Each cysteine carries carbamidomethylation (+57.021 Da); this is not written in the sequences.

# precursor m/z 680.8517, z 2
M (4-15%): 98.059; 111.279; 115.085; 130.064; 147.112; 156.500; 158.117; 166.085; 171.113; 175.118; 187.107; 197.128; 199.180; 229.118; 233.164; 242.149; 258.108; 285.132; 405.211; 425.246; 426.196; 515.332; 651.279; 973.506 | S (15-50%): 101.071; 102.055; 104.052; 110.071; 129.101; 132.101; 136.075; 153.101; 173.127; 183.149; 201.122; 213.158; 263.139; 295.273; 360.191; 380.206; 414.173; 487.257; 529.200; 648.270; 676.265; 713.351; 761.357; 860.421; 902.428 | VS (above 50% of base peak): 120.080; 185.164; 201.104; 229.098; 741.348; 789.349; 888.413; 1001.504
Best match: VLDFEHFLPML (confident)
Elemental formula: C66H97N13O16S
Share of listed intensity explained: 48%
Bond coverage: 6 of 10
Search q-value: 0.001
Organism: Homo sapiens
Neutral mass: 1359.689 Da
Cleavage: one end was not made by the enzyme
Order not fixed by the main ion series: V1-L2, D3-H6
Explained peaks:
* 120.080 = imm. F
* 185.164 = a2
* 888.413 = b7
* 1001.504 = b8
* 741.348 = b6
* 360.191 = y3
* 110.071 = imm. H
* 529.200 = internal DFEH
* 414.173 = internal FEH
* 713.351 = a6
* 263.139 = y2
* 213.158 = b2
* 860.421 = a7
* 132.101 = y1
* 102.055 = imm. E
* 104.052 = imm. M
* 973.506 = a8

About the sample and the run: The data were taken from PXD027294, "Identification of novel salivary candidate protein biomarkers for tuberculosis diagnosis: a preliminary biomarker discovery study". Organism: Homo sapiens. Recorded for this sample: material: saliva. Digestion of the proteins employed trypsin. Instrument = Q Exactive; fragmentation = HCD.